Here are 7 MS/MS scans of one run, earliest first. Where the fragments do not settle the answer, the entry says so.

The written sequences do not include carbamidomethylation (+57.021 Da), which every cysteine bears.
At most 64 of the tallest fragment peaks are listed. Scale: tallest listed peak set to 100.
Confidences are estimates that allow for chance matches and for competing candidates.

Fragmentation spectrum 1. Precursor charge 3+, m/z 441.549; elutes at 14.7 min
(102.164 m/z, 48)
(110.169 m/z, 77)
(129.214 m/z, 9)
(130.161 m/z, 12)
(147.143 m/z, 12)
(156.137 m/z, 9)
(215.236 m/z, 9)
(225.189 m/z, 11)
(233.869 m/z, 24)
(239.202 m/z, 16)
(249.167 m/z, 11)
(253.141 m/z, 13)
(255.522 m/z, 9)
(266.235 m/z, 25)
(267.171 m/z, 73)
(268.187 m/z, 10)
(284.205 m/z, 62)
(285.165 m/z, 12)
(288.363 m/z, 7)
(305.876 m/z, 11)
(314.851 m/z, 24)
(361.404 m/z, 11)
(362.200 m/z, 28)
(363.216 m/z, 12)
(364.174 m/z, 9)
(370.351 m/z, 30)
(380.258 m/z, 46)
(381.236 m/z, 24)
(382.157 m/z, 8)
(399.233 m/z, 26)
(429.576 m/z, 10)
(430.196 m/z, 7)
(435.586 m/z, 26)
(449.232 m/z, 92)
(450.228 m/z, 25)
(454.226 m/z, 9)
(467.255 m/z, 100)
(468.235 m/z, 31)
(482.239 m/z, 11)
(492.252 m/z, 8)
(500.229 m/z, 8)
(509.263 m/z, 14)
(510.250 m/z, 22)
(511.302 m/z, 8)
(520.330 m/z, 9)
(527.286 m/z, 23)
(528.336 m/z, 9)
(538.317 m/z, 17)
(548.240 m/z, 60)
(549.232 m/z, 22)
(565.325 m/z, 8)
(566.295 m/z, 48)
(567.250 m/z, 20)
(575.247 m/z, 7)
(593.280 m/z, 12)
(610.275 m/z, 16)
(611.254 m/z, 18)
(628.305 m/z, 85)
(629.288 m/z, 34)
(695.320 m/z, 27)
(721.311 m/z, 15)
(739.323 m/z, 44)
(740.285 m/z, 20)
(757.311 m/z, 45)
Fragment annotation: b5 at 566.295, y10(2+) at 593.280, y5 at 628.305, y6-H2O at 739.323
Candidates:
1) HEISVETQDHK, moderate, 80%
Neutral mass: 1321.625 Da

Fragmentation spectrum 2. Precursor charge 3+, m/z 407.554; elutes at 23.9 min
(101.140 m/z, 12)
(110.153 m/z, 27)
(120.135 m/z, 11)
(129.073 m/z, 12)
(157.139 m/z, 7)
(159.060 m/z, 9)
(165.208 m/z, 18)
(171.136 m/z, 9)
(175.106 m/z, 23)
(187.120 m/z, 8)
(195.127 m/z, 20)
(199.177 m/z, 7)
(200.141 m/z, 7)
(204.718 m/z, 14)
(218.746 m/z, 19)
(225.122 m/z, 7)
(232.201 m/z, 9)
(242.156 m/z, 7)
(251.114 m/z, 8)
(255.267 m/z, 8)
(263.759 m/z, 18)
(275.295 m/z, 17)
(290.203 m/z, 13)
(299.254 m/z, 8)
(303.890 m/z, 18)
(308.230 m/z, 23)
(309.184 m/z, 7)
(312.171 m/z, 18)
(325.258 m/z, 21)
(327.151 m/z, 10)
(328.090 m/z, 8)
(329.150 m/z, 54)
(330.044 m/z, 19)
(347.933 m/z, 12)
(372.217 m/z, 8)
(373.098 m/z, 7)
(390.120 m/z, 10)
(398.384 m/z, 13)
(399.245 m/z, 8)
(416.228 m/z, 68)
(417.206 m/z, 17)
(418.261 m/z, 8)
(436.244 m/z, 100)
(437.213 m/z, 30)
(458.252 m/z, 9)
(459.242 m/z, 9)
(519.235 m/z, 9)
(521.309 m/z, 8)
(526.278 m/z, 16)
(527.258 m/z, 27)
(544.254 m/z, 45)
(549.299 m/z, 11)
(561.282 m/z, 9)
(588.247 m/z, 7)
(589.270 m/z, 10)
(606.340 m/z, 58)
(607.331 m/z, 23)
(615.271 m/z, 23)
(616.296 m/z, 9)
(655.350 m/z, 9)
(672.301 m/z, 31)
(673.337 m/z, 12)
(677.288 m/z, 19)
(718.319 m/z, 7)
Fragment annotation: y3-NH3 at 312.171, y4 at 416.228, y5-H2O at 526.278, y5-NH3 at 527.258, b6 at 606.340
Candidates:
1) HGLQLGAQSPGR, low, 60%
Neutral mass: 1219.640 Da

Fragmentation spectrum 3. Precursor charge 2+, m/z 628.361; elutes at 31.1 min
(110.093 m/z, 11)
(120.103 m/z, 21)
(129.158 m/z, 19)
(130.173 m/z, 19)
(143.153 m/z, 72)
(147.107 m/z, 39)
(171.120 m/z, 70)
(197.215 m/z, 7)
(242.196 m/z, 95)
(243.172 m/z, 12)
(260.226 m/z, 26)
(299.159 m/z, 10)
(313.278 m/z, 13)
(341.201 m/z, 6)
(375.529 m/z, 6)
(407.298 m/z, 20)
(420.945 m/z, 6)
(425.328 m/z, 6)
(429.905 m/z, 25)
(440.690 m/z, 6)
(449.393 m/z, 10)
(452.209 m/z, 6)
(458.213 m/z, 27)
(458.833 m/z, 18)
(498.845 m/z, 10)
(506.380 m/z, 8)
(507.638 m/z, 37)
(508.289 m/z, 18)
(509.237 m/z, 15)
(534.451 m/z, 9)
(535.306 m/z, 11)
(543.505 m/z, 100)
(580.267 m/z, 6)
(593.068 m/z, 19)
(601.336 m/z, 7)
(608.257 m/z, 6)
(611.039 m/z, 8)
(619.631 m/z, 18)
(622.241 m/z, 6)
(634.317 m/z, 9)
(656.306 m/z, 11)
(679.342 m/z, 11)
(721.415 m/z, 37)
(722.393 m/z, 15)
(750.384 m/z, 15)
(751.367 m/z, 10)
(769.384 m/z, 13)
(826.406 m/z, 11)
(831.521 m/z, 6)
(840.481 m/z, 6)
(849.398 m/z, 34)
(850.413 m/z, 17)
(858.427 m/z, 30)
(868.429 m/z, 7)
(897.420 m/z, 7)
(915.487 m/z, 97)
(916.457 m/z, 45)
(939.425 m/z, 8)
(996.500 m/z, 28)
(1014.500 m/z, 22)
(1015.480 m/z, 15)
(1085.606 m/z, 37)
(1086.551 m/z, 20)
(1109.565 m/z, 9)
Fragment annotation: y2-NH3 at 243.172, b6 at 535.306, y6 at 721.415, a8 at 722.393, b8 at 750.384, y7-H2O at 840.481, y8 at 915.487, b10 at 996.500, y10 at 1085.606
Candidates:
1) AVAVGHSQVFLK, high, 90%
Calculated mass: 1254.7085 Da
Matched intensity: 19%
Cleavages seen: 5 of 11
Neutral mass: 1254.707 Da
Residues whose order the peaks leave open: A1-V2, A3-V4, G5-H6, S7-Q8, V9-F10, L11-K12

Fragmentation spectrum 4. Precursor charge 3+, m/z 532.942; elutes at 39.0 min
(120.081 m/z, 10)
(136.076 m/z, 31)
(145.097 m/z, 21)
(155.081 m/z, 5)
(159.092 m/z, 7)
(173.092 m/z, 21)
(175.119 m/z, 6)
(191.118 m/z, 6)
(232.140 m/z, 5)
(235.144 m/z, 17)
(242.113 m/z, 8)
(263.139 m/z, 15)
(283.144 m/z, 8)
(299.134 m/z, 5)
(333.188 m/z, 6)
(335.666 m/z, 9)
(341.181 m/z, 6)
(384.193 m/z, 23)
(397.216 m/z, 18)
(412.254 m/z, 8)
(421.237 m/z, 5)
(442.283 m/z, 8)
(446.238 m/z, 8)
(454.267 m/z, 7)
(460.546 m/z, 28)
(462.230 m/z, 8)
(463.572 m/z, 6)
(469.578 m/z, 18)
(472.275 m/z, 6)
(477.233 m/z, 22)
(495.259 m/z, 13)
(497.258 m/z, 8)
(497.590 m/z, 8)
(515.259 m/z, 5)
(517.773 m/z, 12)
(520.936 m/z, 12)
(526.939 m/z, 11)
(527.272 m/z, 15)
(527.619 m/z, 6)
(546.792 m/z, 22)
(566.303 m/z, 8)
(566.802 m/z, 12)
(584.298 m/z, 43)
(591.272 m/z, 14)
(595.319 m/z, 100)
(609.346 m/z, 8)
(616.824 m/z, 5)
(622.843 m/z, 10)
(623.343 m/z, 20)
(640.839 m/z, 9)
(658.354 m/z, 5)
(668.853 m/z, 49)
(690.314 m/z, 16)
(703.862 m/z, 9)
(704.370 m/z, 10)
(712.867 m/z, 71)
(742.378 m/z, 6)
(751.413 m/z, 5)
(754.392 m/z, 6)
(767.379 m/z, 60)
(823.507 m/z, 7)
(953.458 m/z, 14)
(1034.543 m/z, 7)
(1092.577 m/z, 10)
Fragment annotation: a2 at 145.097, b2-H2O at 155.081, immonium W at 159.092, b2 at 173.092, y1 at 175.119, y2 at 232.140, b3-H2O at 242.113, b4-H2O at 299.134, y6(2+) at 335.666, y7(2+) at 384.193, y8(2+) at 477.233, y5-H2O at 515.259, p-H2O(3+) at 526.939, p-NH3(3+) at 527.272, y10(2+) at 584.298, y11(2+) at 640.839, y13-H2O(2+) at 703.862, y13-H2O(2+) iso1 at 704.370, y13(2+) at 712.867, y14-H2O(2+) at 754.392, y7 at 767.379, y8 at 953.458
Candidates:
1) ATSGLTLWPHTAEGR, very high, 98%
Calculated mass: 1595.8056 Da
Matched intensity: 40%
Cleavages seen: 8 of 14
Neutral mass: 1595.804 Da
Residues whose order the peaks leave open: A1-T2, S3-G4, T6-L7, H10-E13

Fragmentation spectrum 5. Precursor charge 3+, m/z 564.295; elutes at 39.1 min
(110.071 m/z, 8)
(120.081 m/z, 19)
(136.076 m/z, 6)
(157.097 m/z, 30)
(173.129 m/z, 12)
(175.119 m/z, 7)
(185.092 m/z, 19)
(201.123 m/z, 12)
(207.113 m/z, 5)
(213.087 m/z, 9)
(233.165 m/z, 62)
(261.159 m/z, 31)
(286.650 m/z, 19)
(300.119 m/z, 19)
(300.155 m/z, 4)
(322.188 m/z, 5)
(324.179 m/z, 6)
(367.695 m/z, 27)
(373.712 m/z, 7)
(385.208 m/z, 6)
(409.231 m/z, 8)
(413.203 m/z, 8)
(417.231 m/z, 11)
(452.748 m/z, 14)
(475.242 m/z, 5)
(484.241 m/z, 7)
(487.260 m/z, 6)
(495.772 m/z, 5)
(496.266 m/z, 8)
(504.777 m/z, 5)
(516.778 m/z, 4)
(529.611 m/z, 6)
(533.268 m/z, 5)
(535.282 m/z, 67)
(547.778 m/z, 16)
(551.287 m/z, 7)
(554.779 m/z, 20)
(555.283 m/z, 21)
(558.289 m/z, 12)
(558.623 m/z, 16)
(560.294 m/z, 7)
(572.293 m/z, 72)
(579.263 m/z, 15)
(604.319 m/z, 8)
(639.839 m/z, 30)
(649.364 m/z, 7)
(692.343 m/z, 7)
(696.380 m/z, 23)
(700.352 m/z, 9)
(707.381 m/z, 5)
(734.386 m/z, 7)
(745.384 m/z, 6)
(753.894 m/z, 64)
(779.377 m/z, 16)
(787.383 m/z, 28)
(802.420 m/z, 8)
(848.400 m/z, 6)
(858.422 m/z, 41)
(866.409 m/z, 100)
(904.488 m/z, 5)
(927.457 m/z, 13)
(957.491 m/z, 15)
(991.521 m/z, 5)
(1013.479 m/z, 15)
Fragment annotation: immonium H at 110.071, a2 at 157.097, y1 at 175.119, b2 at 185.092, int(PD) at 213.087, y4(2+) at 286.650, b3 at 300.119, int(DIA) at 300.155, int(ALH) at 322.188, b7(2+) at 367.695, a4 at 385.208, b4 at 413.203, b8(2+) at 417.231, b9(2+) at 452.748, y3 at 475.242, b5 at 484.241, b10-H2O(2+) at 487.260, b10(2+) at 496.266, y14(3+) at 535.282, y9(2+) at 547.778, b11-H2O(2+) at 551.287, p-H2O(3+) at 558.289, p-NH3(3+) at 558.623, b11(2+) at 560.294, y4 at 572.293, y10(2+) at 604.319, y11(2+) at 639.839, y12(2+) at 696.380, y5 at 700.352, b7 at 734.386, y13-NH3(2+) at 745.384, y13(2+) at 753.894, y6 at 787.383, y14(2+) at 802.420, y7 at 858.422, b9 at 904.488, y8 at 957.491, b10 at 991.521
Candidates:
1) SPDIALHVASQPWNR, very high, 99%
Calculated mass: 1689.8587 Da
Matched intensity: 61%
Cleavages seen: 13 of 14
Neutral mass: 1689.863 Da
Residues whose order the peaks leave open: W13-N14

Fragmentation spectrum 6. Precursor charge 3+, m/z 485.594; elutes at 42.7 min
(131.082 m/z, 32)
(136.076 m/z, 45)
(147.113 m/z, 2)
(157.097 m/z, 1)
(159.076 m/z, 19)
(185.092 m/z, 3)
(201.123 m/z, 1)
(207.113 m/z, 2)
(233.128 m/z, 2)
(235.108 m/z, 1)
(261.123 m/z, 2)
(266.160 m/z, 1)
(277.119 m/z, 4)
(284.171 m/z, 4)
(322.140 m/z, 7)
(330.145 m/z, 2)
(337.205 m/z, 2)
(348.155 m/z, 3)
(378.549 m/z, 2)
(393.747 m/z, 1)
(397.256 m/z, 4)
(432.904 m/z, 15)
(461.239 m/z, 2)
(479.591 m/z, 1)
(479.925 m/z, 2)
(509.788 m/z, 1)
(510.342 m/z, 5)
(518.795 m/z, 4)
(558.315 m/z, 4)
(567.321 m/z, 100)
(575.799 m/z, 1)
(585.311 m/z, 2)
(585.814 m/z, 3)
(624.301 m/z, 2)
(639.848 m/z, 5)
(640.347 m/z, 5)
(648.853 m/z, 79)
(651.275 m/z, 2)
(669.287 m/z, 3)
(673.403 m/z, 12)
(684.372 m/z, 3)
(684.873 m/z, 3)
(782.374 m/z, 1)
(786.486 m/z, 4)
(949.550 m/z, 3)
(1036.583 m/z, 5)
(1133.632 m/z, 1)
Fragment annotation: a2 at 131.082, immonium Y at 136.076, y1 at 147.113, int(PS-CO) at 157.097, b2 at 159.076, int(PS) at 185.092, int(AY-CO) at 207.113, int(YP-CO) at 233.128, int(AY) at 235.108, int(YP) at 261.123, y2-H2O at 266.160, y2 at 284.171, b3 at 322.140, int(YPS-H2O) at 330.145, y5(2+) at 337.205, int(YPS) at 348.155, y9(3+) at 378.549, y6(2+) at 393.747, y3 at 397.256, y10(3+) at 432.904, int(PSYL) at 461.239, p-H2O(3+) at 479.591, p-H2O(3+) iso1 at 479.925, y8-H2O(2+) at 509.788, y4 at 510.342, y8(2+) at 518.795, y9-H2O(2+) at 558.315, y9(2+) at 567.321, int(PSYLY) at 624.301, y10-H2O(2+) at 639.848, y10-H2O(2+) iso1 at 640.347, y10(2+) at 648.853, b6-H2O at 651.275, b6 at 669.287, y5 at 673.403, y11(2+) at 684.372, y11(2+) iso1 at 684.873, b7 at 782.374, y6 at 786.486, y7 at 949.550, y8 at 1036.583, y9 at 1133.632
Candidates:
1) SAYPSYLYIIHK, very high, 99%
Calculated mass: 1453.7606 Da
Matched intensity: 97%
Cleavages seen: 11 of 11
Neutral mass: 1453.760 Da
Residues whose order the peaks leave open: none

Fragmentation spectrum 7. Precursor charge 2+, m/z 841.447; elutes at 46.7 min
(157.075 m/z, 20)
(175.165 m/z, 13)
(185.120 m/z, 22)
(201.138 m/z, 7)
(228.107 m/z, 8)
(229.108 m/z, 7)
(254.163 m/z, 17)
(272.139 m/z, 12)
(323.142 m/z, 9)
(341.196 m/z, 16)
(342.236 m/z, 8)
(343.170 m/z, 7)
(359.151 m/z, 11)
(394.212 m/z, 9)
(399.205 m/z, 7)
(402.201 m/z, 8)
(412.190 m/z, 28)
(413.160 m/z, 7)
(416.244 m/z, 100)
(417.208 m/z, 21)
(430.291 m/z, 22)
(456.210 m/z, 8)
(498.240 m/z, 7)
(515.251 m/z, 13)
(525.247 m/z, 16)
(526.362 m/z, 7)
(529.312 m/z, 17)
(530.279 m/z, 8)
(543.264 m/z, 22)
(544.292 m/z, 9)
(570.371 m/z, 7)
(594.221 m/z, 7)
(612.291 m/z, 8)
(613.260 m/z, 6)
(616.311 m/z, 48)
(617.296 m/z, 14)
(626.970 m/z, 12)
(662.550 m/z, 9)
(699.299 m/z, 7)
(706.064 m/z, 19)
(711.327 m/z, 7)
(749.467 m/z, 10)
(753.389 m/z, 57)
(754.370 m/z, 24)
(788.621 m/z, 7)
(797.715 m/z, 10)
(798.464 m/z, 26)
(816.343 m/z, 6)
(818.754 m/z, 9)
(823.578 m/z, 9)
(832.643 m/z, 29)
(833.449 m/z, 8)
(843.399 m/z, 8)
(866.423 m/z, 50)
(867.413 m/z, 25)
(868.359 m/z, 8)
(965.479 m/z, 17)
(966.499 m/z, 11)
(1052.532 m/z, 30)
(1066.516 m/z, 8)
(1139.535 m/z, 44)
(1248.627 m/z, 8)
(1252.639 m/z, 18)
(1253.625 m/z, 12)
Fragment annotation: b4 at 359.151, y4-NH3 at 399.205, b5-H2O at 412.190, y5 at 529.312, b7-H2O at 612.291, y7 at 753.389
Candidates:
1) SPSSALSSVLHSIPSGR, low, 60%
Neutral mass: 1680.879 Da

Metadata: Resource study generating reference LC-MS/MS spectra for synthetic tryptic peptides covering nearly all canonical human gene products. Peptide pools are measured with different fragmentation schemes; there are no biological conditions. Conditions of this sample: run type: standard. The technique used to fragment the peptides was HCD. The sample consists of synthetic peptides.